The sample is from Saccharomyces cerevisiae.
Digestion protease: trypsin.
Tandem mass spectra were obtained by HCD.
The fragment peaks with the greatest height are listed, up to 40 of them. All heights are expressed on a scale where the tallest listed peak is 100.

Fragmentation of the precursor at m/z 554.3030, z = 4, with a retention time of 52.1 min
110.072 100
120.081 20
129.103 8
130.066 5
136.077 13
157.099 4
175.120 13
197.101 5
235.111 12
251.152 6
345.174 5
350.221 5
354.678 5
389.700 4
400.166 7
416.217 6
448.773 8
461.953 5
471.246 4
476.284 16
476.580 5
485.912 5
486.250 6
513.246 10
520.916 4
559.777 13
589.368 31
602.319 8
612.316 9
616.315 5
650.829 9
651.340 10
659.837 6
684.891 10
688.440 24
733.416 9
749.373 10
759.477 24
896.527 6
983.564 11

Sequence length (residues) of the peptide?
Residue count: 20.

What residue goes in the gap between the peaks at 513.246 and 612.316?
Delta = 99.070; match: valine (V) (residue mass 99.068).

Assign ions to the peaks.
ion	m/z
Imm-H	110.072
Imm-F	120.081
y1	175.120
a2	235.111
int(HL)	251.152
int(HLV)	350.221
b3	400.166
y8(2+)	448.773
y4	476.284
b13(3+)	485.912
b13(3+) 13C	486.250
b4	513.246
b10(2+)	559.777
y5	589.368
b5	612.316
b11(2+)	616.315
b12-H2O(2+)	650.829
b12(2+)	659.837
y13(2+)	684.891
y6	688.440
y14(2+)	733.416
b6	749.373
y7	759.477
y8	896.527
y9	983.564

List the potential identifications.
N[Deamidated]FHLVHPSANISHAVLSTIR (95%)

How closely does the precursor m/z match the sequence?
We calculate m/z 554.2999, so the error is +5.6 ppm.

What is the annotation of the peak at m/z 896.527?
The peak at m/z 896.527 comes from y8, that is, the last 8 residues (HAVLSTIR), charge 1+.